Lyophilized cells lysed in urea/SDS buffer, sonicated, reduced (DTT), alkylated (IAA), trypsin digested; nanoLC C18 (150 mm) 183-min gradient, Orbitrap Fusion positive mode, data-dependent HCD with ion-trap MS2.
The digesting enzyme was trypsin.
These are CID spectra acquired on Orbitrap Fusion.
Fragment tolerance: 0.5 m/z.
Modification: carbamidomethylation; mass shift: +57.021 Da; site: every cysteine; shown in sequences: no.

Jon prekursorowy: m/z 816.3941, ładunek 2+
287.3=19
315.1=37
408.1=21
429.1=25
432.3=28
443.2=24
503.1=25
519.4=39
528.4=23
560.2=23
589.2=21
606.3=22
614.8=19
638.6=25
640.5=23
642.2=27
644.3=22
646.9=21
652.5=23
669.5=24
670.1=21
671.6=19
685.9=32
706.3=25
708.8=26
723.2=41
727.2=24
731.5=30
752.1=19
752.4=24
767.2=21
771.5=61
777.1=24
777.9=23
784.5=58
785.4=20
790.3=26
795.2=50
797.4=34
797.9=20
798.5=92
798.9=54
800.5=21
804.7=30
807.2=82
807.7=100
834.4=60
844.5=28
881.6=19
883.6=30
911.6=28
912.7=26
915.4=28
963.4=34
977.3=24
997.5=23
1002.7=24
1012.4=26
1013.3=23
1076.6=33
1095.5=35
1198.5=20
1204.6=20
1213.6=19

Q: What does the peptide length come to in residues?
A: A total of 14 residues.

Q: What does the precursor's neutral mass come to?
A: Subtract 1.00728 from the m/z and multiply the result by 2: 1630.774 Da.

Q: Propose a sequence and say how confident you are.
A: NAELQLELDSSQER
Reliability: 0.99

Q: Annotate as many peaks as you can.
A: a3 or y2-NH3 287.3, b3 315.1, y3 432.3, y4 519.4, a5 528.4, y5 606.3, b6 669.5, b7 798.5, precursor-H2O 2+ 807.7, y7 834.4, b8 911.6, y8 963.4, y9 1076.6, y10 1204.6

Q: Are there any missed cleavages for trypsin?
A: No site was missed.

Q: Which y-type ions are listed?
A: y3, y4, y5, y7, y8, y9 and y10.

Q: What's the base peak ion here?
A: That peak, m/z 807.7, is precursor-H2O 2+: the whole peptide after loss of water.